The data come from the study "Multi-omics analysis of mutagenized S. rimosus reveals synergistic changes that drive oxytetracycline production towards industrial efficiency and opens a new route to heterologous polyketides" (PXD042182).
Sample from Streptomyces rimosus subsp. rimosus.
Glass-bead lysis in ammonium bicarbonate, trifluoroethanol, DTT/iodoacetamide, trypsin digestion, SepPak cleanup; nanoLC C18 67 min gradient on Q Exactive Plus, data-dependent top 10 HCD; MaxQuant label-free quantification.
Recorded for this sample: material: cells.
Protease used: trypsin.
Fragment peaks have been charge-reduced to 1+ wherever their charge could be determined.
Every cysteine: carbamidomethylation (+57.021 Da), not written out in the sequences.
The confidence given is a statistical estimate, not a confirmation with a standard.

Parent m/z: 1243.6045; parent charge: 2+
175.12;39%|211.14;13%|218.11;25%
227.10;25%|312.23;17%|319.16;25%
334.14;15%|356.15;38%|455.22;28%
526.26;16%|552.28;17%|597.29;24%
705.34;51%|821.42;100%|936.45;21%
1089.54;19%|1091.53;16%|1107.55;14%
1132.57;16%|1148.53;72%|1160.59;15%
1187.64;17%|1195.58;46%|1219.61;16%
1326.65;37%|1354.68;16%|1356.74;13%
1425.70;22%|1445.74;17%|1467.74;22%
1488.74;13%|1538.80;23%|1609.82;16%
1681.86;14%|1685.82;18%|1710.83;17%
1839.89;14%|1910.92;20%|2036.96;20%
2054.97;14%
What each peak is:
356.15  internal PEE
1326.65  y14
455.22  internal PEEV
319.16  y3
218.11  y2
597.29  internal PEEVAA
1538.80  b15
1467.74  b14
1425.70  y15
1910.92  b19
2036.96  b21-H2O
1710.83  b17
1354.68  b13
1609.82  y17
1132.57  y12
334.14  b3-H2O
1160.59  b11
1839.89  b18
2054.97  b21
Proposed sequence: YSTPEEVAALVGHLAGDEAGSITAQ
Chance of being right: 0.99
PTMs: none; Chemical formula: C107H168N28O40; Explained intensity: 42%; Species: Streptomyces rimosus; Neutral mass: 2485.194 Da; Peptide ends: one end was not made by the enzyme; Order not fixed by the main ion series: Y1-A8, A9-L10, G12-H13, G16-D17, G20-S21, A24-Q25